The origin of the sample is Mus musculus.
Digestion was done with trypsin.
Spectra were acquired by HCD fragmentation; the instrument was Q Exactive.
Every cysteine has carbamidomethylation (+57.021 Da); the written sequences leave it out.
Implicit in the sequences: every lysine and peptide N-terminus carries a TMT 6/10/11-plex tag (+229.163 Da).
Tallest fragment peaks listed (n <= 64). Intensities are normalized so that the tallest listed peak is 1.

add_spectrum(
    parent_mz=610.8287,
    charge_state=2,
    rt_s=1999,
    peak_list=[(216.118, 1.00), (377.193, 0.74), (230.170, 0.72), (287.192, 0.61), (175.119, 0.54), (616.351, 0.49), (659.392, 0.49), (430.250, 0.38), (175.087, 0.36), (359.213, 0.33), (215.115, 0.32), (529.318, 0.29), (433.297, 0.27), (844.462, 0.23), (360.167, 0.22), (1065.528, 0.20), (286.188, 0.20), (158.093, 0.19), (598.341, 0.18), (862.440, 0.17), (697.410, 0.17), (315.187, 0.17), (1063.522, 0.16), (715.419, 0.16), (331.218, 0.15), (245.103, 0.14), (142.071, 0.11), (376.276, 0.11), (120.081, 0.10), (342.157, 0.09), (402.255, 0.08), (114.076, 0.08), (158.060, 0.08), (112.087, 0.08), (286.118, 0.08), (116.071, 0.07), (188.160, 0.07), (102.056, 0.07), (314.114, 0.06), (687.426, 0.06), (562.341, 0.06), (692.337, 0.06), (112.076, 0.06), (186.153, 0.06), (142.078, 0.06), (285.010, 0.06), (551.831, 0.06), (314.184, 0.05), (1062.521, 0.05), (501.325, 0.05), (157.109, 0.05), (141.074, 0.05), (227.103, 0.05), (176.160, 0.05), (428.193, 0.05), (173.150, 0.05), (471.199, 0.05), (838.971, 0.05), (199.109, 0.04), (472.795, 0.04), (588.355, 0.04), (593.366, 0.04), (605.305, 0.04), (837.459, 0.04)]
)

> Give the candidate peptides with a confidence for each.
EAVSVEW[Oxidation]R
Conf.: 90%

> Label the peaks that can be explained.
imm E (102.056); imm R-17 (112.087); y1-18 (157.109); y1-17 (158.093); y1 (175.119); intact tag (230.170); a1 (331.218); b1 (359.213); y2-17 (360.167); y2 (377.193); a2 (402.255); b2 (430.250); a3 (501.325); b3 (529.318); a4 (588.355); b4-18 (598.341); y4 (605.305); b4 (616.351); a5 (687.426); y5 (692.337); b5-18 (697.410); b5 (715.419); b6 (844.462); y7 (862.440)

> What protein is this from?
Obscurin (Obscn, A2AAJ9), residues 4950 to 4957.

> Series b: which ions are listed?
b1, b2, b3, b4, b5 and b6.

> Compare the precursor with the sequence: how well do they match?
With a calculated m/z of 610.8273, the error comes to +2.3 ppm.

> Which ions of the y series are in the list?
y1, y2, y4, y5 and y7.